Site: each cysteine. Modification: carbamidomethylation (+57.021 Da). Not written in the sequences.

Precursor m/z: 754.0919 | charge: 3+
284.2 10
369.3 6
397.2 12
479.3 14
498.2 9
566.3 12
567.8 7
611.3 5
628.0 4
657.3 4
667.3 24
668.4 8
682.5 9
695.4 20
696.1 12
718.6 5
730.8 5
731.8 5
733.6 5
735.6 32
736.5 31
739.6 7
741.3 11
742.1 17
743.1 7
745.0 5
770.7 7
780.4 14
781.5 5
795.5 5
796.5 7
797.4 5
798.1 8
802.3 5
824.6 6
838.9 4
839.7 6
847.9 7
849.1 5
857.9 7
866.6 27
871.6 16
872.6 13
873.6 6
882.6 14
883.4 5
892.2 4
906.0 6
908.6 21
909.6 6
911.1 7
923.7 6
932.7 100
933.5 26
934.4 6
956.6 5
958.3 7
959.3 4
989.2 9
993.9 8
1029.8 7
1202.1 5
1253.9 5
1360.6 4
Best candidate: GLLLPYLTGPEVVQITSGFAGK
Chance of being right: 0.99
Other candidates: -
Elemental formula: C106H170N24O30; Calculated mass: 2259.2515 Da; Matched intensity: 46%; Cleavages seen: 10 of 21; Taxon: Chlamydomonas reinhardtii; Residues whose order the peaks leave open: G1-L3, P5-Y6, L7-T8, G9-V12, G18-K22
Fragment assignments: y18++ 932.7 | y7 667.3 | y9 908.6 | y14++ 695.4 | b8 871.6 | b17-H2O++ 882.6 | y8 780.4 | y5 479.3 | y6 566.3 | b4 397.2 | b14++ 741.3 | b3 284.2 | y19++ 989.2 | y7 M+1 668.4 | b18-H2O++ 911.1 | y9 M+1 909.6 | a4 369.3 | b12 1253.9 | y8 M+1 781.5 | b6 657.3

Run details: The sample analysed here came from Chlamydomonas reinhardtii. Recorded for this sample: run type: fraction series; strain: UTEX 2337 (cell wall-less); material: whole cells; extract: nuclear extract (CelLytic PN kit); method: size exclusion fractionation (BioSep-SEC-s4000), Orbitrap Fusion; fraction: 27. The protease used was trypsin. Fragments were measured at unit resolution, so match them within 0.5 m/z.